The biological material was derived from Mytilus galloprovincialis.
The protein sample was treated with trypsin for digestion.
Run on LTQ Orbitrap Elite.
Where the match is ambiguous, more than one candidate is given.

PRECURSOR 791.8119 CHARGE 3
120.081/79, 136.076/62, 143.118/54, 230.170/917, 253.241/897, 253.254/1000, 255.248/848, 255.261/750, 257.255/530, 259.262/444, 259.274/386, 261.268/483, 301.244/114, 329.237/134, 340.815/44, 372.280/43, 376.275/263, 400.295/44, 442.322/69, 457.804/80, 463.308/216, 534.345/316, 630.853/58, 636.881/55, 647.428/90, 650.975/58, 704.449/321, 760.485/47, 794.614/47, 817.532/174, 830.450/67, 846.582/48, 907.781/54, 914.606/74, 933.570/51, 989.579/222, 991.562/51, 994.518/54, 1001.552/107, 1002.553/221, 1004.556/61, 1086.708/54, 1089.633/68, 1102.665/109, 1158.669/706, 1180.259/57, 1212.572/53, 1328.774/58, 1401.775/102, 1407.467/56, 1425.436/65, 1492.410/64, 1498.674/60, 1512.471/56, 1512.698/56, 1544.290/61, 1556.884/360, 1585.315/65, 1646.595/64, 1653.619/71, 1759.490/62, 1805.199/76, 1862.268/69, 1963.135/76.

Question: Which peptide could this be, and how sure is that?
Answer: (+229.16)-VLK(+229.16)DEDILGDLGLASK(+229.16) - 99%

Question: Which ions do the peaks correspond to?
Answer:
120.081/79 ?, 136.076/62 ?, 143.118/54 ?, 230.170/917 intact tag, 253.241/897 ?, 253.254/1000 ?, 255.248/848 ?, 255.261/750 ?, 257.255/530 ?, 259.262/444 ?, 259.274/386 ?, 261.268/483 ?, 301.244/114 a1+, 329.237/134 b1+, 340.815/44 ?, 372.280/43 ?, 376.275/263 y1+, 400.295/44 b3++, 442.322/69 b2+, 457.804/80 b4++, 463.308/216 y2+, 534.345/316 y3+, 630.853/58 ?, 636.881/55 ?, 647.428/90 y4+, 650.975/58 ?, 704.449/321 y5+, 760.485/47 ?, 794.614/47 ?, 817.532/174 y6+, 830.450/67 ?, 846.582/48 ?, 907.781/54 ?, 914.606/74 b4+, 933.570/51 ?, 989.579/222 y8+, 991.562/51 ?, 994.518/54 ?, 1001.552/107 ?, 1002.553/221 ?, 1004.556/61 ?, 1086.708/54 ?, 1089.633/68 ?, 1102.665/109 y9+, 1158.669/706 b6+, 1180.259/57 ?, 1212.572/53 ?, 1328.774/58 ?, 1401.775/102 ?, 1407.467/56 ?, 1425.436/65 ?, 1492.410/64 ?, 1498.674/60 ?, 1512.471/56 ?, 1512.698/56 ?, 1544.290/61 ?, 1556.884/360 b10+, 1585.315/65 ?, 1646.595/64 ?, 1653.619/71 ?, 1759.490/62 ?, 1805.199/76 ?, 1862.268/69 ?, 1963.135/76 ?.

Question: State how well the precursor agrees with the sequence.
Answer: Theoretical m/z = 791.8118, thus error = +0.2 ppm.

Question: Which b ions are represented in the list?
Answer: b1, b2, b3, b4, b6 and b10.